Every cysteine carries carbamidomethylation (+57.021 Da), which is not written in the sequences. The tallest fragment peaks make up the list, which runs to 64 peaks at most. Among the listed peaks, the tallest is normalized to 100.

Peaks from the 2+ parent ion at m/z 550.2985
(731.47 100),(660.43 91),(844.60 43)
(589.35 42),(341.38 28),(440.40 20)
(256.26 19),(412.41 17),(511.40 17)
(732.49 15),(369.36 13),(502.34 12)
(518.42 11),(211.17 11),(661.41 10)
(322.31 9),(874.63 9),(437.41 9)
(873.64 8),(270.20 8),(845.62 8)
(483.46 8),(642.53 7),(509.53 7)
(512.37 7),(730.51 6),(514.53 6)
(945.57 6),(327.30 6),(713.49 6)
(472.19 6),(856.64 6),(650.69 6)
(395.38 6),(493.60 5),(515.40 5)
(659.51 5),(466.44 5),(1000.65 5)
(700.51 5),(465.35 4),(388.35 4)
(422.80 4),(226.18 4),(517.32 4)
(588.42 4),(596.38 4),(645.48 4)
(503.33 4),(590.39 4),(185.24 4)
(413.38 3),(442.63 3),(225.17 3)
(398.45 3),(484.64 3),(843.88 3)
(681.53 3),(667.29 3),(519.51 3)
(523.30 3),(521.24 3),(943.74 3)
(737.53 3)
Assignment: VGVLAASM[Oxidation]EAK[Label:13C(6)15N(2)]
Confidence in the match: 0.99
Modified residues: oxidation on M8 and a heavy SILAC label on K11
Error: -0.9 ppm
Matched intensity: 71%
Cleavages seen: 9 of 10
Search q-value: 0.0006
Species: Mus musculus
Ion assignments: 226.18 (y_2), 256.26 (b_3), 341.38 (a_4), 369.36 (b_4), 412.41 (a_5), 422.80 (y_8 2+), 440.40 (b_5), 483.46 (a_6), 502.34 (y_4), 503.33 (y_4 M+1), 511.40 (b_6), 512.37 (b_6 M+1), 589.35 (y_5), 590.39 (y_5 M+1), 660.43 (y_6), 661.41 (y_6 M+1), 713.49 (y_7-H2O), 731.47 (y_7), 732.49 (y_7 M+1), 844.60 (y_8), 845.62 (y_8 M+1), 874.63 (b_9), 943.74 (y_9), 945.57 (b_10), 1000.65 (y_10)

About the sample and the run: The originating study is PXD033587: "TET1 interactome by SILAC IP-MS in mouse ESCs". The sample was prepared from Mus musculus. Recorded for this sample: material: embryonic stem cells; silac mix: empty vector IP (light) vs Tet1 FLAG IP (heavy). The digesting enzyme was trypsin. The spectra come from LTQ Orbitrap Velos, and fragmentation was by CID. Fragment masses are of low resolution, good to about 0.5 m/z.